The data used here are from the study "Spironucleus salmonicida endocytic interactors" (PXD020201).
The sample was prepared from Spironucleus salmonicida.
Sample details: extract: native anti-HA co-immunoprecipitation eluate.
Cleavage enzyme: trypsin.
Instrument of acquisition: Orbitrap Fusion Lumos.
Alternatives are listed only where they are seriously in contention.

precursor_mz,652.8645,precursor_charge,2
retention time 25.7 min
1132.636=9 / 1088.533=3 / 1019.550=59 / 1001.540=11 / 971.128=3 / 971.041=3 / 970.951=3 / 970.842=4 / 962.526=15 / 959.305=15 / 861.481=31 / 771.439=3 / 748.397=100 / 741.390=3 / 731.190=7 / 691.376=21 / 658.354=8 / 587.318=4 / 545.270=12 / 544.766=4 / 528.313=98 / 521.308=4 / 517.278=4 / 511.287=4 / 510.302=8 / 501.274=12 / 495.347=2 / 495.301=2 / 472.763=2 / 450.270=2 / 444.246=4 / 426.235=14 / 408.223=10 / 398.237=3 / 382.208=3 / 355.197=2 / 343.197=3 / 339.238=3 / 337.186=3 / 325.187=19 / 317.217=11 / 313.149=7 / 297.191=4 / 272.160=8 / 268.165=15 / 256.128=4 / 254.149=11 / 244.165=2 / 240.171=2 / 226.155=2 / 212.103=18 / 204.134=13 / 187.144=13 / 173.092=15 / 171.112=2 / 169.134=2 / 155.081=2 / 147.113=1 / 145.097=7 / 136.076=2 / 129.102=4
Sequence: ATIGTIGYPNIGK [firm, 99%]
Formula: C59H97N15O18
Calculated monoisotopic mass: 1303.7136 Da
Precursor error: +0.6 ppm
Cleavages seen: 10 of 12
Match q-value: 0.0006
Protein: GTP-binding protein (SS50377_18485, V6LN87)
Residues the ladder does not order: A1-T2, P9-N10
Ion assignments:
ion	m/z
y1	147.113
y2	204.134
y3	317.217
y5	528.313
y6	691.376
y7	748.397
y8	861.481
y9	962.526
y10	1019.550
y11	1132.636
b2	173.092
b4	343.197
b5	444.246
y1-H2O	129.102
y5-NH3	511.287
y9-H2O++	472.763
y10-H2O	1001.540
y10-H2O++	501.274
b2-H2O	155.081
b3-H2O	268.165
b4-H2O	325.187
b5-H2O	426.235
a2	145.097
IG internal	171.112
PN internal	212.103
TIG-H2O internal	254.149
TIG internal	272.160
PNIG internal	382.208
Y immonium	136.076